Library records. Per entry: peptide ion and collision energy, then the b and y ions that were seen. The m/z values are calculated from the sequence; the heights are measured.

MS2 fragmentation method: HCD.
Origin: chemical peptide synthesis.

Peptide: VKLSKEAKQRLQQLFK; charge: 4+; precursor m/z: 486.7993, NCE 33
  147.113 71 <y1>
  204.136 6 <y3++>
  228.171 12 <b2>
  268.166 3 <y4++>
  294.181 22 <y2>
  341.255 4 <b3>
  354.214 3 <y8+++>
  396.912 3 <y9+++>
  407.265 4 <y3>
  420.591 9 <y10+++>
  506.303 17 <y12+++>
  513.311 8 <b13+++>
  530.817 13 <y8++>
  535.314 50 <y13+++>
  535.324 50 <y4>
  573.009 100 <y14+++>
  594.864 7 <y9++>
  615.707 61 <y15+++>
  630.383 25 <y10++>
  694.904 23 <y11++>
  758.952 14 <y12++>
  769.462 5 <b13++>
  776.466 9 <y6>
  802.468 22 <y13++>
  859.010 6 <y14++>

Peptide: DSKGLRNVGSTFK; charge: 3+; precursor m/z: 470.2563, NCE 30
  147.113 37 <y1>
  166.084 1 <b3++>
  203.066 8 <b2>
  241.634 1 <y4++>
  270.145 1 <y5++>
  294.181 10 <y2>
  319.679 1 <y6++>
  329.188 4 <b6++>
  331.161 1 <b3>
  386.209 3 <b7++>
  388.183 1 <b4>
  395.229 2 <y3>
  435.743 3 <b8++>
  454.751 4 <y8++>
  464.254 37 <b9++>
  482.261 2 <y4>
  507.770 4 <b10++>
  511.293 6 <y9++>
  539.282 9 <y5>
  539.804 100 <y10++>
  558.294 8 <b11++>
  603.851 27 <y11++>
  631.828 2 <b12++>
  638.351 2 <y6>
  647.367 6 <y12++>
  752.394 2 <y7>
  771.411 1 <b7>
  870.479 1 <b8>
  927.501 1 <b9>
  1014.533 1 <b10>
  1115.580 1 <b11>

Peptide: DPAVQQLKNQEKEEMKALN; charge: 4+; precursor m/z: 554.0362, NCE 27
  133.061 39 <y1>
  213.087 18 <b2>
  246.145 5 <y2>
  284.124 18 <b3>
  383.193 6 <b4>
  440.748 3 <b8++>
  481.752 2 <y8++>
  546.274 5 <y9++>
  568.298 6 <y14+++>
  576.317 4 <y5>
  610.303 3 <y10++>
  610.984 31 <y15+++>
  644.007 45 <y16+++>
  667.686 100 <y17+++>
  694.361 5 <b18+++>
  700.037 10 <y18+++>
  705.360 5 <y6>
  731.372 6 <y12++>
  787.914 5 <y13++>
  834.403 5 <y7>
  851.943 4 <y14++>

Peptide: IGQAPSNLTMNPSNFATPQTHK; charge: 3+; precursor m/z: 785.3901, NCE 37
  147.113 13 <y1>
  171.113 5 <b2>
  284.172 19 <y2>
  299.171 10 <b3>
  305.669 5 <y5++>
  370.208 13 <b4>
  385.219 23 <y3>
  513.278 5 <y4>
  610.331 100 <y5>
  711.378 26 <y6>
  782.416 23 <y7>
  929.484 15 <y8>
  1043.527 12 <y9>
  1127.551 4 <b11>
  1130.559 8 <y10>
  1227.612 25 <y11>
  1341.655 6 <y12>

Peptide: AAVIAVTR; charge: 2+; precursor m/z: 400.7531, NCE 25
  143.081 21 <b2>
  175.119 15 <y1>
  242.150 38 <b3>
  276.167 6 <y2>
  280.182 6 <y5++>
  329.716 6 <y6++>
  355.234 5 <b4>
  375.235 20 <y3>
  426.271 1 <b5>
  446.272 100 <y4>
  559.356 97 <y5>
  658.425 33 <y6>
  729.462 4 <y7>

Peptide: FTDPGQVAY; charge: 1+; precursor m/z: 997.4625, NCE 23
  364.150 1 <b3>
  461.203 1 <b4>
  518.225 2 <b5>
  634.320 76 <y6>
  646.283 34 <b6>
  745.352 100 <b7>
  749.346 17 <y7>
  816.389 61 <b8>
  850.394 1 <y8>

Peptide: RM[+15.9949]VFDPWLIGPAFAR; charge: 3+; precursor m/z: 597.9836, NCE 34
  175.119 9 <y1>
  246.156 2 <y2>
  281.161 14 <y5++>
  309.672 3 <y6++>
  333.157 2 <b5++>
  366.214 1 <y7++>
  381.684 5 <b6++>
  393.224 6 <y3>
  403.212 2 <b3>
  464.262 8 <y4>
  474.723 7 <b7++>
  531.266 4 <b8++>
  550.281 4 <b4>
  561.314 43 <y5>
  618.336 100 <y6>
  665.308 50 <b5>
  731.420 69 <y7>
  762.360 32 <b6>
  844.504 22 <y8>
  948.440 42 <b7>
  1030.583 2 <y9>
  1061.524 16 <b8>
  1174.608 1 <b9>
  1231.629 1 <b10>